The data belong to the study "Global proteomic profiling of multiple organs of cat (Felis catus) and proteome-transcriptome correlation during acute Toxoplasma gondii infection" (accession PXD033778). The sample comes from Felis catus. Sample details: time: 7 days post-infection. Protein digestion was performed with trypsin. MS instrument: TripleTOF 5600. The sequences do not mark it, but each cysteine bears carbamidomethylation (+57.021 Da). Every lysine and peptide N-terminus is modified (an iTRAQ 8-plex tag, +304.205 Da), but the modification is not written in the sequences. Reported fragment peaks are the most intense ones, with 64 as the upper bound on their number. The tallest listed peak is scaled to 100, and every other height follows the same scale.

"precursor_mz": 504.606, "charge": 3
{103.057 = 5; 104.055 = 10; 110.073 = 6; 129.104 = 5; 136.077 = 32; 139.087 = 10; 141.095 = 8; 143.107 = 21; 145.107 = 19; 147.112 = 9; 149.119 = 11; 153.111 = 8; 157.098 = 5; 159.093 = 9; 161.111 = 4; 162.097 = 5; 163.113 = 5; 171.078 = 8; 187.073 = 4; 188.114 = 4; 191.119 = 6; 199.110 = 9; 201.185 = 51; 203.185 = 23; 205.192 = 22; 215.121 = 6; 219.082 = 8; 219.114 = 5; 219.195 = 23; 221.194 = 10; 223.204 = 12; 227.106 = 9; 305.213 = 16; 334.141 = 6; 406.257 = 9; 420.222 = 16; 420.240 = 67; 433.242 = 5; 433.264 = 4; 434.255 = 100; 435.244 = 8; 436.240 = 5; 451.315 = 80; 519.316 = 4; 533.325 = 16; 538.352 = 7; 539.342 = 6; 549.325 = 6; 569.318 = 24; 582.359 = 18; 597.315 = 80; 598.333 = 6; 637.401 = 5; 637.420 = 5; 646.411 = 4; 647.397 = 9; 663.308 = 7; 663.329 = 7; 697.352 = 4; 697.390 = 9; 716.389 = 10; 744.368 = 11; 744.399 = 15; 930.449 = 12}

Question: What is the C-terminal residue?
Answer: Lysine, symbol K.

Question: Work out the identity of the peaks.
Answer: 451.315 (y1); 582.359 (y2); 697.390 (y3); 434.255 (b1); 597.315 (b2); 744.399 (b3); 930.449 (b5); 406.257 (a1); 569.318 (a2); 716.389 (a3); 187.073 (int. AD); 191.119 (int. FA-CO); 219.114 (int. FA); 334.141 (int. FAD); 104.055 (immonium M); 136.077 (immonium Y); 305.213 (tag ion)

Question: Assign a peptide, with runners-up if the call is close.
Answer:
1. EYFADMK: 90%

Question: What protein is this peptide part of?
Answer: DNA topoisomerase 2 (TOP2A, A0ABI7ZSY6), residues 626 to 632.